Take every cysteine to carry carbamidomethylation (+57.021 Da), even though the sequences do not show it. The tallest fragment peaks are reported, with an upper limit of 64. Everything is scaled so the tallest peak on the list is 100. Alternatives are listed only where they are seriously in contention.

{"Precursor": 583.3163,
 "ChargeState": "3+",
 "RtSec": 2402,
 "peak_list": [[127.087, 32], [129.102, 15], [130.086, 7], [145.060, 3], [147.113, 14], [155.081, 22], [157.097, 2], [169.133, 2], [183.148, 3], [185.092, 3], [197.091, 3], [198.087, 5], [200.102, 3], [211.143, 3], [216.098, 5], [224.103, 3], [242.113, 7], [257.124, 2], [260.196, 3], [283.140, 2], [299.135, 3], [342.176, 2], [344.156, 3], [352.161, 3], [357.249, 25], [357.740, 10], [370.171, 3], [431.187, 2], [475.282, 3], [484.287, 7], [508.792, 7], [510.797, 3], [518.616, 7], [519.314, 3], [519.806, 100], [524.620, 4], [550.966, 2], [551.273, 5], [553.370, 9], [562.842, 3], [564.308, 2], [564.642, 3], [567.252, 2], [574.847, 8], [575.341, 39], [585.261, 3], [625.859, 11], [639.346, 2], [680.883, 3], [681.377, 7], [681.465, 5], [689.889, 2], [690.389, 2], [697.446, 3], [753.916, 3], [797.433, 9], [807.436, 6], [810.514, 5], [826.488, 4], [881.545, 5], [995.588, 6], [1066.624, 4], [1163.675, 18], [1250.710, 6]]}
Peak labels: 127.087 [a2+] | 357.249 [y3+] | 155.081 [b2+] | 1163.675 [y11+] | 129.102 [y1-H2O+] | 147.113 [y1+] | 625.859 [y12++] | 553.370 [y5+] | 797.433 [y16++] | 130.086 [y1-NH3+] | 681.377 [y13-NH3++] | 242.113 [b3+] | 995.588 [y9+] | 1250.710 [y12+] | 881.545 [y8+] | 216.098 [int QS] | 198.087 [int QS-H2O] | 681.465 [y6+] | 810.514 [y7+] | 1066.624 [y10+] | 680.883 [y13-H2O++] | 224.103 [b3-H2O+] | 564.642 [y17+++ M+1] | 370.171 [b5+] | 183.148 [int PL-CO] | 211.143 [int PL] | 344.156 [int SGAQ] | 260.196 [y2+] | 753.916 [y15++] | 352.161 [b5-H2O+] | 185.092 [int PS] | 200.102 [int AQ] | 145.060 [int SG] | 585.261 [b7+] | 299.135 [b4+] | 283.140 [int PAN] | 564.308 [y17+++] | 342.176 [a5+] | 690.389 [y13++ M+1] | 257.124 [int GAQ] | 689.889 [y13++] | 157.097 [int PS-CO] | 567.252 [b7-H2O+]
Peptide: GPSGAQSPANAEKPVPLK
Est. probability: 0.99
PTMs: none | Chemical formula: C76H126N22O25 | Monoisotopic mass: 1746.9264 Da | Mass error: +0.4 ppm | Matched intensity: 56% | Bond coverage: 16 of 17 | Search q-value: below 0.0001 | Protein: Triple functional domain protein isoform X1 (LOC113504138, A0A7E5WN24) | Precursor neutral mass: 1746.927 Da

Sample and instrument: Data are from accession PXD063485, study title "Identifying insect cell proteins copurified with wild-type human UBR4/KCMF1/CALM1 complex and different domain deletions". The biological source of the sample is Trichoplusia ni. Conditions of this sample: strain: High Five cells; material: purified recombinant human UBR4/KCMF1/CALM1 complex with copurified insect proteins; extract: HisTrap affinity and size-exclusion purification. The proteins had been digested by trypsin. Spectra from Orbitrap Exploris 480, fragmentation method HCD.